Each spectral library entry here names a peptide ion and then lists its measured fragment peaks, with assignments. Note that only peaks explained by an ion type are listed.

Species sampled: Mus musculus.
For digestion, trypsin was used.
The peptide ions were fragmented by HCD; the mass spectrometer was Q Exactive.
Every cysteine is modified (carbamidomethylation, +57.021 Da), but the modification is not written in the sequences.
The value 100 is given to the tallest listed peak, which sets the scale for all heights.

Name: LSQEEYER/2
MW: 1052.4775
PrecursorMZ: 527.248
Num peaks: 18
84.045 13 Imm-E-H2O
86.097 100 Imm-L/I
101.072 27 Imm-Q
102.056 3 Imm-E
136.076 9 Imm-Y
173.129 24 a2
175.119 25 y1
201.124 17 b2
216.098 9 internal SQ
304.161 4 y2
418.184 24 y6-H2O²⁺
467.227 17 y3
596.267 21 y4
725.310 37 y5
836.344 15 y6-NH3
853.370 29 y6
923.375 5 y7-NH3
940.407 21 y7
Conf.: almost certain, 99%

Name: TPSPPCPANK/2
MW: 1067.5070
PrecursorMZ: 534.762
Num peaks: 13
74.061 18 a1
84.081 75 Imm-K-NH3
129.103 92 y1-H2O
130.086 29 y1-NH3
147.113 92 y1
171.113 56 a2
199.108 78 b2
258.144 19 a3
286.138 15 b3
392.196 100 y7²⁺
429.249 29 y4
686.328 75 y6
783.383 53 y7
Conf.: almost certain, 99%

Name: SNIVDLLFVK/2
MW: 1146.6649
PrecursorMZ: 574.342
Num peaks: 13
86.097 42 Imm-L/I
120.081 7 Imm-F
147.113 6 y1
174.087 6 a2
202.082 100 b2
229.119 5 internal DL
246.181 8 y2
315.167 9 b3
328.187 11 internal IVD
342.204 5 internal DLL
393.250 9 y3
734.445 30 y6
833.510 30 y7
Conf.: almost certain, 99%